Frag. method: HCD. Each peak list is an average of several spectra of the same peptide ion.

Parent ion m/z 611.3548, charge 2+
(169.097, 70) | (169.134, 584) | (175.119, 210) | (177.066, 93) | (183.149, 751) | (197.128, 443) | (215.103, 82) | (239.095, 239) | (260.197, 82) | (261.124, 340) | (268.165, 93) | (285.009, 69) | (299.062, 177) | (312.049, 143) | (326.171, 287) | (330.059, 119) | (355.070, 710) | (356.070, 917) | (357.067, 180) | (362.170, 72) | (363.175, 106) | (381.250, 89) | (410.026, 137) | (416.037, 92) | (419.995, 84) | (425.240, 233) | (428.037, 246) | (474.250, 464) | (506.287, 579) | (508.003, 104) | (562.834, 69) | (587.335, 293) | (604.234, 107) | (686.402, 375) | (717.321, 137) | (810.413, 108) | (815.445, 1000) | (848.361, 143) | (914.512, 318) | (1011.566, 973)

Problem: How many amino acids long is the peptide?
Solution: It contains 11 residues.

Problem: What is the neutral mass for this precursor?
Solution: M = (m/z − 1.00728) × 2 = 1220.695 Da.

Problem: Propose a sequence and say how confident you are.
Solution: PLPVEVIPMAR, probability 99%

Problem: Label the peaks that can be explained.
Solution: PV-28 internal at 169.134 | y1 at 175.119 | a2 at 183.149 | PV internal at 197.128 | PVE internal at 326.171 | PVEV internal at 425.240 | y4 at 474.250 | y9(2+) at 506.287 | y10(2+) at 562.834 | y5 at 587.335 | y6 at 686.402 | y7 at 815.445 | y8 at 914.512 | y9 at 1011.566

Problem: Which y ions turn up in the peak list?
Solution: y1, y4, y5, y6, y7, y8, y9 and y10.